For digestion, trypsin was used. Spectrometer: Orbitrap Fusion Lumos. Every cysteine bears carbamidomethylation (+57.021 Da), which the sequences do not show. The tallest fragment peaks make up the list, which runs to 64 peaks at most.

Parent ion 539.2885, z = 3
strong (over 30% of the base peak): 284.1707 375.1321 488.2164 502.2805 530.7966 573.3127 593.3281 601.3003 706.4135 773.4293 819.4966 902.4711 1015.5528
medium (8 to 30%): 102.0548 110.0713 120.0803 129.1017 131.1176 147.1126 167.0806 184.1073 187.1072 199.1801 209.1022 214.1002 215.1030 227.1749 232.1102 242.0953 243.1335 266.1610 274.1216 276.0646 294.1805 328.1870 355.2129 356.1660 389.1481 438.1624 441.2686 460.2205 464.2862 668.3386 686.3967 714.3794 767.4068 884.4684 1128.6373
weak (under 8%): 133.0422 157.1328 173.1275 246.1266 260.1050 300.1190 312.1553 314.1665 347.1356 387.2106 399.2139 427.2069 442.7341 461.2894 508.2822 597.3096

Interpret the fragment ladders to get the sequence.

The precursor ion (m/z 539.2885, charge 3+) has a neutral mass of 1614.844 Da.

Series: y; read from: C-terminus; start: water plus a proton (19.018):
y1 147.1126: +128.0948 = K
y2 284.1707: +137.0581 = H
y4 502.2805: +218.1098 = possibly A + F (order not shown)
y5 573.3127: +71.0322 = A
y6 686.3967: +113.0840 = L/I
y7 773.4293: +87.0326 = S
y8 902.4711: +129.0418 = E
y9 1015.5528: +113.0817 = L/I
y10 1128.6373: +113.0845 = L/I
What remains between the final y ion and the whole peptide (MH+)? 487.21 = a stretch that the mass alone does not identify

b-ion series, N-terminus onward, starting at 1.007 (a proton):
b2 274.1216: +273.1143 = possibly C(+57.02) + L/I, or S + W (order not shown)
b3 389.1481: +115.0265 = D
b4 488.2164: +99.0683 = V
b5 601.3003: +113.0839 = L/I
b6 714.3794: +113.0791 = L/I

Together the steps give <273.1143>DVLLESLA<218.1098>HK, with each open stretch written as its mass. Each L may be isoleucine.

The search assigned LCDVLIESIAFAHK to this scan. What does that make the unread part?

LC[Carbamidomethyl] weighs 273.115, for the gap of 273.1143.
FA weighs 218.106, for the gap of 218.1098.
The whole peptide comes to 1614.844 Da, against 1614.844 measured.

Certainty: firm, 99%
Matched peaks:
ion	m/z
E immonium	102.0548
H immonium	110.0713
F immonium	120.0803
y1-H2O	129.1017
C(cam) immonium	133.0422
y1	147.1126
DV-CO internal	187.1072
LI-CO internal	199.1801
AH internal	209.1022
DV internal	215.1030
LI internal	227.1749
IE internal	243.1335
a2	246.1266
y2-H2O	266.1610
b2	274.1216
CD internal	276.0646
y2	284.1707
DVL internal	328.1870
CDV internal	375.1321
b3	389.1481
AFAH internal	427.2069
DVLI internal	441.2686
y8-H2O^2	442.7341
a4	460.2205
b4	488.2164
y4	502.2805
y9^2	508.2822
y5	573.3127
b5	601.3003
y6	686.3967
b6	714.3794
y7	773.4293
y8-H2O	884.4684
y8	902.4711
y9	1015.5528
y10	1128.6373